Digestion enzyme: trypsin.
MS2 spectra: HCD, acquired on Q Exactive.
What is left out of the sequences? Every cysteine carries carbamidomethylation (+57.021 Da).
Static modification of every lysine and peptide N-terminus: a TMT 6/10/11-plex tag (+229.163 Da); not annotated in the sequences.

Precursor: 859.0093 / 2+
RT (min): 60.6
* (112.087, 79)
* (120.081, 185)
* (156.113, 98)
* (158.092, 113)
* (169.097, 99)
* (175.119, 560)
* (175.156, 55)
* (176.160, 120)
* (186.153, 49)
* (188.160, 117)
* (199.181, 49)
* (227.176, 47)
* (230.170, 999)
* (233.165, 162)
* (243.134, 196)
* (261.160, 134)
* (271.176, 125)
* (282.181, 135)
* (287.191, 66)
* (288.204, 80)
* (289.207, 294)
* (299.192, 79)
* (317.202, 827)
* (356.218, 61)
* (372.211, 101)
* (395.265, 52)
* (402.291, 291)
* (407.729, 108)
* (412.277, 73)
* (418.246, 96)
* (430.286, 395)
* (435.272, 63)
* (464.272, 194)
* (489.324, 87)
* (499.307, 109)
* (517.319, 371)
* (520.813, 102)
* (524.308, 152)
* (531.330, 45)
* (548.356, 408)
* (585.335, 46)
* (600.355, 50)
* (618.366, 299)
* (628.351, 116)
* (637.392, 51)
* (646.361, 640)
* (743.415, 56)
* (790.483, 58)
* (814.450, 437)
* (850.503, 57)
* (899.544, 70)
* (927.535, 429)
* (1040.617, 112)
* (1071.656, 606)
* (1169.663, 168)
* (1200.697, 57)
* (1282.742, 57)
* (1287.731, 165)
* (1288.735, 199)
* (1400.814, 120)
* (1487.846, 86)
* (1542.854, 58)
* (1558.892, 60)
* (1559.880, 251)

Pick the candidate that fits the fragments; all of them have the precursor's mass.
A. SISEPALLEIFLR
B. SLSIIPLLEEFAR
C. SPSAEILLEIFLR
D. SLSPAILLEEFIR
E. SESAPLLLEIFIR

A; SISEPALLEIFLR.

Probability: 99%
Assignments: 112.087 is immonium R-NH3 | 120.081 is immonium F | 158.092 is y1-NH3 | 169.097 is int(PA) | 175.119 is y1 | 199.181 is int(LL-CO) | 227.176 is int(LL) | 230.170 is whole tag | 233.165 is int(IF-CO) | 243.134 is int(LE) | 261.160 is int(IF) | 271.176 is y2-NH3 | 282.181 is int(PAL) | 288.204 is y2 | 289.207 is a1 | 317.202 is b1 | 356.218 is int(LLE) | 395.265 is int(PALL) | 402.291 is a2 | 412.277 is b2-H2O | 418.246 is y3-NH3 | 430.286 is b2 | 435.272 is y3 | 489.324 is a3 | 499.307 is b3-H2O | 517.319 is b3 | 524.308 is int(PALLE) | 531.330 is y4-NH3 | 548.356 is y4 | 618.366 is a4 | 628.351 is b4-H2O | 637.392 is int(PALLEI) | 646.361 is b4 | 743.415 is b5 | 790.483 is y6 | 814.450 is b6 | 850.503 is p-NH3^2 | 899.544 is a7 | 927.535 is b7 | 1040.617 is b8 | 1071.656 is y9 | 1169.663 is b9 | 1200.697 is y10 | 1282.742 is b10 | 1287.731 is y11 | 1288.735 is y11 M+1 | 1400.814 is y12